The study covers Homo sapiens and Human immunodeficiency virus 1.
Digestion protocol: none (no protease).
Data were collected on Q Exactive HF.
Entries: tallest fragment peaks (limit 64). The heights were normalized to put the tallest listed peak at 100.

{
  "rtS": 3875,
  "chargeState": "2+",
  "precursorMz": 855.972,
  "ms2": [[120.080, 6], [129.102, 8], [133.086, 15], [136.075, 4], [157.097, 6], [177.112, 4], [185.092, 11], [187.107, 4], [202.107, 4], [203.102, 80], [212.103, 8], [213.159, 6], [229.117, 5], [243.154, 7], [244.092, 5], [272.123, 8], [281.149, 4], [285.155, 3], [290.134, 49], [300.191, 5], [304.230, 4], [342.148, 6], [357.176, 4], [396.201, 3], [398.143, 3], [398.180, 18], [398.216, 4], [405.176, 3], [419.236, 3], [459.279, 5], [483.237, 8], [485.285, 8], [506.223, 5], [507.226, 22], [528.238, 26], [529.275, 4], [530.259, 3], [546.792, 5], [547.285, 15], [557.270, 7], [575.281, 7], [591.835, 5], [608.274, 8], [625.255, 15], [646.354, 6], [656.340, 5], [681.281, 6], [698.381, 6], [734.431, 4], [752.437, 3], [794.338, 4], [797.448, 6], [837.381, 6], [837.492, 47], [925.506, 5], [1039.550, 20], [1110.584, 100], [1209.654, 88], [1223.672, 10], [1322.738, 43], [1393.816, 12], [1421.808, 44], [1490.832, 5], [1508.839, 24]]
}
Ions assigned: 203.10: y2, 290.13: y3, 698.38: b6, 797.45: b7, 925.51: b8, 1039.55: b9, 1110.58: b10, 1209.65: b11, 1322.74: b12, 1421.81: b13, 1508.84: b14, 185.09: y2-18, 272.12: y3-18, 546.79: b10-18^2, 547.29: b10-17^2, 1490.83: b14-18, 1393.82: a13, 187.11: VS internal, 213.16: VL internal, 229.12: DL internal, 285.16: NAV internal, 300.19: LVS internal, 357.18: EVQ internal
Putative peptide: ALRDLEVQNAVLVSPS (confident, 99%)
PTMs: none; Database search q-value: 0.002; Protein match: Protein ABHD14A (ABHD14A, Q9BUJ0); Position in protein: 156-171; Organism: Homo sapiens; Observed mass: 1709.929 Da